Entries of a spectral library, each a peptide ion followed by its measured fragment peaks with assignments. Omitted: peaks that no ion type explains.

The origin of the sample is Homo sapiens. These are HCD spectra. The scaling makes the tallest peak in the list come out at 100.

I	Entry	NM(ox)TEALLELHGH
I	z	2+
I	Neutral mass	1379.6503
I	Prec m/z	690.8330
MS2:
110.072=17 [imm H], 156.077=11 [y1], 195.088=8 [y2-H2O], 198.088=11 [b2-CH4SO], 213.099=51 [y2], 245.059=13 [b2-NH3],
262.086=100 [b2], 345.123=11 [b3-H2O], 350.157=61 [y3], 363.133=15 [b3], 463.240=47 [y4], 563.218=11 [b5],
592.284=50 [y5], 705.368=60 [y6], 818.450=57 [y7], 889.492=69 [y8], 1018.533=52 [y9], 1119.579=67 [y10]
P(correct): 99%

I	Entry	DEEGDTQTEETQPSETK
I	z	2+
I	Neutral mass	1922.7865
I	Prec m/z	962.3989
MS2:
147.112=2 [y1], 167.082=2 [int PS-H2O], 185.091=3 [int PS], 213.086=3 [int TE-H2O], 217.081=27 [a2], 230.113=7 [int TQ],
231.097=2 [int TE], 241.081=3 [int EE-H2O], 245.076=26 [b2], 248.160=15 [y2], 259.091=3 [int EE], 274.103=2 [int GDT],
284.087=7 [int EGD-H2O], 296.123=6 [int PSE-H2O], 302.097=3 [int EGD], 314.134=9 [int PSE], 356.106=3 [b3-H2O], 359.192=8 [y3-H2O],
374.118=9 [b3], 377.201=2 [y3], 415.183=8 [int PSET], 431.138=2 [b4], 446.222=2 [y4-H2O], 464.232=3 [y4],
528.152=2 [b5-H2O], 543.272=7 [y5-H2O], 546.172=2 [b5], 561.287=100 [y5], 629.201=5 [b6-H2O], 647.210=4 [b6],
671.337=3 [y6-H2O], 672.322=12 [y6-NH3], 689.339=2 [y6], 790.396=15 [y7], 919.442=14 [y8], 1048.479=9 [y9],
1149.518=19 [y10], 1259.571=2 [y11-H2O], 1260.571=3 [y11-NH3], 1277.568=6 [y11], 1378.615=5 [y12]
P(correct): 99%

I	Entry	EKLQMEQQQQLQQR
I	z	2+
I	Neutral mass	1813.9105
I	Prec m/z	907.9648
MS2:
175.119=25 [y1], 240.134=32 [b2-H2O], 258.145=14 [b2], 303.178=20 [y2], 353.220=19 [b3-H2O], 371.228=21 [b3],
431.238=62 [y3], 544.324=66 [y4], 672.387=19 [y5], 843.449=17 [y13 2+], 898.962=68 [precursor-H2O 2+], 899.452=98 [precursor-NH3 2+],
928.501=23 [y7], 1056.550=51 [y8], 1185.595=30 [y9], 1316.652=100 [y10], 1444.709=27 [y11], 1445.704=28 [y11 isotope],
1557.773=26 [y12]
P(correct): 99%

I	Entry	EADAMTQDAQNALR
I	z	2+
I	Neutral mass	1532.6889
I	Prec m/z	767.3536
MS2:
173.092=7 [a2], 175.119=13 [y1], 183.077=14 [b2-H2O], 187.071=4 [int AD], 201.087=3 [b2], 230.113=3 [int TQ],
258.108=3 [int ADA], 288.203=12 [y2], 298.104=38 [b3-H2O], 316.113=21 [b3], 359.155=3 [a4], 359.241=10 [y3],
369.140=36 [b4-H2O], 387.152=18 [b4], 473.285=19 [y4], 508.756=3 [y9 2+], 518.192=3 [b5], 565.278=3 [y10-H2O 2+],
601.228=9 [b6-H2O], 601.340=15 [y5], 672.379=45 [y6], 787.406=53 [y7], 898.436=11 [y8-NH3], 915.462=53 [y8],
1016.512=100 [y9], 1130.521=3 [y10-NH3], 1147.552=31 [y10], 1218.595=11 [y11], 1333.620=7 [y12]
P(correct): 99%